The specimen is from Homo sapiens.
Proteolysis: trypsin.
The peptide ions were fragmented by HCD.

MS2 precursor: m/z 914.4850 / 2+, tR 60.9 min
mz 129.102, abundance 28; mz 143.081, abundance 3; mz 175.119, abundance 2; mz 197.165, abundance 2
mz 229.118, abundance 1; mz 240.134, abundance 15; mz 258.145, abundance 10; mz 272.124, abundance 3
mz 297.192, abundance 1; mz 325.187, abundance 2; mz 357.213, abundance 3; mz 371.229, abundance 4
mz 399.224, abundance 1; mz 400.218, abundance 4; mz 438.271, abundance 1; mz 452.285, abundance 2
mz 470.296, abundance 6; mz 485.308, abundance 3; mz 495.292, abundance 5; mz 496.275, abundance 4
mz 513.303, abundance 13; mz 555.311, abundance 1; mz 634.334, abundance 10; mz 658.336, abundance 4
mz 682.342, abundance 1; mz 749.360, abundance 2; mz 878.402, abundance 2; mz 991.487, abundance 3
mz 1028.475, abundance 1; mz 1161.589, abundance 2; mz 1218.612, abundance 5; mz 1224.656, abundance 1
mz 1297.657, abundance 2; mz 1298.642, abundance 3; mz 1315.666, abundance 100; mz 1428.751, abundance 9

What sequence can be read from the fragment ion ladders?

At charge 2+, a precursor m/z of 914.4850 gives a neutral mass of 1826.955 Da.

Stepping through the y ions from the C-terminus, beginning from water plus a proton (19.018):
y1 175.119: +156.101 = R
y? 634.334: +459.215 = a gap of unknown composition
y? 749.360: +115.026 = D
y? 878.402: +129.042 = E
y? 991.487: +113.085 = L/I
y? 1161.589: +170.102 = tentatively A + V, or G + L/I, order unknown
y? 1218.612: +57.023 = G
y? 1315.666: +97.054 = P
y? 1428.751: +113.085 = L/I
Subtracting the last y ion from MH+: 399.21 = a gap of unknown composition

b ions, from the N-terminus, starting at a proton (1.007):
b? 143.081: +142.074 = possibly A + A
b? 272.124: +129.043 = E
b? 400.218: +128.094 = K
b? 513.303: +113.085 = L/I

Sequence with mass gaps: [142.074]EKLPG[170.102]LED[459.215]R. Mass does not tell L from I, so L stands for either.

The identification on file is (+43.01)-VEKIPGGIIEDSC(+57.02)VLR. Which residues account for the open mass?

(+43.01)-V weighs 142.074, for the gap of 142.074.
GI weighs 170.106, for the gap of 170.102.
SC(+57.02)VL weighs 459.215, for the gap of 459.215.
Whole peptide: calculated 1826.956 Da, measured 1826.955.

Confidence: 99%
Annotation:
b1 143.08
y1 175.12
int EK-H2O 240.13
int EK 258.15
b2 272.12
int IPGG 325.19
int EKI 371.23
b3 400.22
int PGGII 438.27
a4 485.31
b4-H2O 495.29
b4-NH3 496.28
b4 513.30
y5 634.33
y12²⁺ 658.34
y6 749.36
y7 878.40
y8 991.49
y10 1161.59
y11 1218.61
y12-H2O 1297.66
y12-NH3 1298.64
y12 1315.67
y13 1428.75